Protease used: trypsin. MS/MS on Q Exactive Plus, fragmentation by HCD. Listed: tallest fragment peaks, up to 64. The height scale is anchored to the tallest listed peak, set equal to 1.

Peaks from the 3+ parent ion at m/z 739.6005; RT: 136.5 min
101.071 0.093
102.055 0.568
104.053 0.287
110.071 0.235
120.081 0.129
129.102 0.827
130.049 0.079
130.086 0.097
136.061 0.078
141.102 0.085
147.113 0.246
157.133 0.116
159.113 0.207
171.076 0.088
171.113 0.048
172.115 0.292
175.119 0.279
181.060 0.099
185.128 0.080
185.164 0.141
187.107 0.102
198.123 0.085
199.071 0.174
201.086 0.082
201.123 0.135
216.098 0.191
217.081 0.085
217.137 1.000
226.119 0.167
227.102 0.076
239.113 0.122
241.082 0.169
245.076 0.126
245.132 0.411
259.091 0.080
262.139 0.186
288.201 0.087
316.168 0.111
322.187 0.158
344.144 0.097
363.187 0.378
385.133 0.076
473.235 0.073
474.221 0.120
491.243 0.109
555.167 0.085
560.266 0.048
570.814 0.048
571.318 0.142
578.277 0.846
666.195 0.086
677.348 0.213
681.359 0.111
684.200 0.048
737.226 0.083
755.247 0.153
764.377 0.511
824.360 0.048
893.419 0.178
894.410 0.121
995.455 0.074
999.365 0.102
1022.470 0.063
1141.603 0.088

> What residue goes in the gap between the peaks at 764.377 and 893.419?
The interval measures 129.042 and matches glutamate (E), residue mass 129.043.

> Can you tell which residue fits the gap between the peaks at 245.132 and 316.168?
The spacing of 71.036 matches alanine (A), whose residue mass is 71.037.

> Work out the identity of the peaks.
{"y1+": 147.113, "y2+": 262.139, "y3+": 363.187, "y4+": 491.243, "y5+": 578.277, "y6+": 677.348, "y7+": 764.377, "y8+": 893.419, "y9+": 1022.470, "b2+": 245.132, "b3+": 316.168, "y1-H2O+": 129.102, "y1-NH3+": 130.086, "y4-H2O+": 473.235, "y4-NH3+": 474.221, "y5-H2O+": 560.266, "a2+": 217.137, "internal-LA-CO": 157.133, "internal-SV-CO": 159.113, "internal-LA": 185.128, "internal-SV": 187.107, "internal-ES-H2O": 199.071, "internal-AE": 201.086, "internal-SQ": 216.098, "internal-ES": 217.081, "internal-EE-H2O": 241.082, "internal-DE": 245.076, "internal-EE": 259.091, "Q immonium": 101.071, "E immonium": 102.055, "M immonium": 104.053}

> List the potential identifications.
MLAES[+79.9663]DES[+79.9663]GDEESVSQTDK (very strong, 99%)

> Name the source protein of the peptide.
Oxysterol-binding protein 1 (OSBP, P22059), residues 186 to 204.

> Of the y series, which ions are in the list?
y1, y2, y3, y4, y5, y6, y7, y8 and y9.